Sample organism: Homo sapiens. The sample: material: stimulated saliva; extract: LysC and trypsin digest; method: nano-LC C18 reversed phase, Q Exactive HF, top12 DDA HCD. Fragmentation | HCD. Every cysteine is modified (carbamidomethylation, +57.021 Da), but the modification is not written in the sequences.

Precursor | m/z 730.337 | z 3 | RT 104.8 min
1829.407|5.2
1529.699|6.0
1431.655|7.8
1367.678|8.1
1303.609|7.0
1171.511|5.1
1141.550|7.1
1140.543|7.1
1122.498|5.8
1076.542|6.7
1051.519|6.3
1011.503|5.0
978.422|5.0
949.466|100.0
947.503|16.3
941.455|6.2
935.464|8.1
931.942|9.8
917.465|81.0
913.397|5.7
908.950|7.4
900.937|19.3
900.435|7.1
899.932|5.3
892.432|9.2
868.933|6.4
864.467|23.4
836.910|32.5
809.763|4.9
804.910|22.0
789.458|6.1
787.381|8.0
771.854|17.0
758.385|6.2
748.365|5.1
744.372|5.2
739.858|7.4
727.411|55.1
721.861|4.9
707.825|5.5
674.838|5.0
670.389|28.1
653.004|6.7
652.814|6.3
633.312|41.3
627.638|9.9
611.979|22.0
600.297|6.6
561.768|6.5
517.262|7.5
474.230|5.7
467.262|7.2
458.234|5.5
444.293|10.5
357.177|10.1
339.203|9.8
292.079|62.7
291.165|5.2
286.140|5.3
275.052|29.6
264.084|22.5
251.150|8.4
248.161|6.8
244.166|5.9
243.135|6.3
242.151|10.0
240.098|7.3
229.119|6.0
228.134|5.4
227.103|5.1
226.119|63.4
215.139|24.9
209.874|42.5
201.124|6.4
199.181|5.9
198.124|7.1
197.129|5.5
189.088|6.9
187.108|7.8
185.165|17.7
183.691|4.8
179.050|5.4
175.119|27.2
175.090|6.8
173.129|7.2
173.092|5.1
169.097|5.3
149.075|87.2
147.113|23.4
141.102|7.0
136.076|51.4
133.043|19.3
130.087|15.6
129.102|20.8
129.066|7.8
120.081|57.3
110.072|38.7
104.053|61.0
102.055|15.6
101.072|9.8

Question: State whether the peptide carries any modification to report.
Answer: The answer is yes: oxidation on M10.

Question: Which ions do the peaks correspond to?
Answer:
* 444.293 = y4
* 670.389 = y6
* 727.411 = y7
* 864.467 = y8
* 1011.503 = y9
* 1140.543 = y10
* 1303.609 = y11
* 1431.655 = y12
* 836.910 = y14^2
* 900.937 = y15^2
* 949.466 = y16^2
* 633.312 = y16^3
* 292.079 = b2
* 947.503 = y9-CH4SO
* 1076.542 = y10-CH4SO
* 561.768 = y10-H2O^2
* 1367.678 = y12-CH4SO
* 707.825 = y12-NH3^2
* 771.854 = y13-NH3^2
* 804.910 = y14-CH4SO^2
* 892.432 = y15-NH3^2
* 917.465 = y16-CH4SO^2
* 264.084 = a2
* 339.203 = internal PQL
* 467.262 = internal PQLQ
* 758.385 = internal PQLQQY
* 101.072 = immonium Q
* 102.055 = immonium E
* 104.053 = immonium M
* 110.072 = immonium H
* 133.043 = immonium C(cam)
* 136.076 = immonium Y
* 1141.550 = y10 13C

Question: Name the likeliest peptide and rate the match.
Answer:
* MCPQLQQYEM[Oxidation]HGPEGLRV (99%)